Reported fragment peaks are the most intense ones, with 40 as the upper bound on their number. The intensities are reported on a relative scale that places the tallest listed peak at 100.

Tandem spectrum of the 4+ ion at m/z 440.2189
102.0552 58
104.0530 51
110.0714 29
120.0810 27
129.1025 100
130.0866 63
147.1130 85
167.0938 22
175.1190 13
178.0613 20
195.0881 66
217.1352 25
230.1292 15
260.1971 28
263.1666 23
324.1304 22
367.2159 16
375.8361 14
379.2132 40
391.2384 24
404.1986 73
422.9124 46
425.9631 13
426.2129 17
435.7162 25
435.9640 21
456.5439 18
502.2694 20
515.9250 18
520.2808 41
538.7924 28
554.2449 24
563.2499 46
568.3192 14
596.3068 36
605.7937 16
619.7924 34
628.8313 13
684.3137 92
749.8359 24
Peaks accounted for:
- y1 +K, 147.1130
- y2 +I, 260.1971
- y3 +M, 391.2384
- y4 +E, 520.2808
- y9^2+, 538.7924
- y10^2+ +D, 596.3068
- y14^4+, 425.9631
- b2 +GH, 195.0881
- b3 +E, 324.1304
- b10^2+, 563.2499
- b10^3+, 375.8361
- b11^2+ +L, 619.7924
- b12^2+ +E, 684.3137
- b12^3+, 456.5439
- b13^2+ +M, 749.8359
- y1-H2O, 129.1025
- y1-NH3, 130.0866
- y4-H2O, 502.2694
- b10-H2O^2+, 554.2449
- a2, 167.0938
- precursor-H2O^4+, 435.7162
- precursor-NH3^4+, 435.9640
- immonium E, 102.0552
- immonium M, 104.0530
- immonium H, 110.0714
- y14^4+ isotope, 426.2129
Potential peptides:
1. GHEDKDARDTLEMIK: 0.99
Formula: C72H120N22O27S | Share of listed intensity explained: 74% | Bond coverage: 10 of 14 | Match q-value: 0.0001 | Residues the ladder does not order: D4-K5, A7-T10

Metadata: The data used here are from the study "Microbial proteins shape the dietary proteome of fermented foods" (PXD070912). Sample conditions: material: tempeh; extract: SDS lysate, S-Trap tryptic peptides. Protein digestion was performed with trypsin. Fragmentation: HCD; instrument: Orbitrap Exploris 480.